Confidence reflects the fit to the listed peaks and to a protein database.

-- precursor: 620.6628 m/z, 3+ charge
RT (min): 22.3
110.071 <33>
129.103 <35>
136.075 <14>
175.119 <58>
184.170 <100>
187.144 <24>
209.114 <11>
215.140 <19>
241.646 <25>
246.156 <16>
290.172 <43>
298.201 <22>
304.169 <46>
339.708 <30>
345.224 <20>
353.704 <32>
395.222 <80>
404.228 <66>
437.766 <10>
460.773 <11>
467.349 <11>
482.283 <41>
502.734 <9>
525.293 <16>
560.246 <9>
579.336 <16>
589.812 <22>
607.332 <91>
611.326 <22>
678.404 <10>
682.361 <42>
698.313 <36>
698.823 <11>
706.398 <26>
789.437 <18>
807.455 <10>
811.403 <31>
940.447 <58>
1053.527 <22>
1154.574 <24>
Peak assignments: 607.332 b5 | 395.222 b7-H2O²⁺ | 404.228 b7²⁺ | 940.447 y8 | 175.119 y1 | 304.169 b5²⁺ | 682.361 y6 | 482.283 y4 | 110.071 immonium H | 353.704 b6²⁺ | 811.403 y7 | 706.398 b6 | 241.646 y4²⁺ | 187.144 int(TI-CO) | 1154.574 y10 | 1053.527 y9 | 589.812 b10²⁺ | 611.326 y5 | 345.224 y3 | 215.140 int(TI) | 789.437 b7-H2O | 579.336 a5 | 246.156 y2 | 525.293 b9²⁺ | 460.773 b8²⁺ | 807.455 b7 | 678.404 a6
Top hit: ALREHVTIEEAEHVAR
Probability: 99%
PTMs: none | Calculated monoisotopic mass: 1858.9650 Da | Mass error: +0.9 ppm | Cleavages seen: 11 of 15 | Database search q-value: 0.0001 | Protein: tRNA(Ile2) 2-agmatinylcytidine synthetase TiaS (tiaS, A0A5C0XU96) | Protein positions: 113-128 | Taxon: Pyrococcus furiosus | Neutral mass: 1858.967 Da | Order not fixed by the main ion series: A1-H5

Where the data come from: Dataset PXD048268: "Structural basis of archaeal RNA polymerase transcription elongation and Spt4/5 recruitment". The biological material was derived from Pyrococcus furiosus. Sample details: material: His-tag affinity eluate from cell lysate; genotype: His-tagged rpoD (RNA polymerase subunit D); treatment: pulldown bait: His-tagged RNA polymerase; time: 12 hours growth; medium: half-strength SME with yeast extract, peptone, pyruvate; setting: 95 °C, anaerobic. Enzyme used for proteolysis: trypsin. Instrument for these spectra: Q Exactive HF.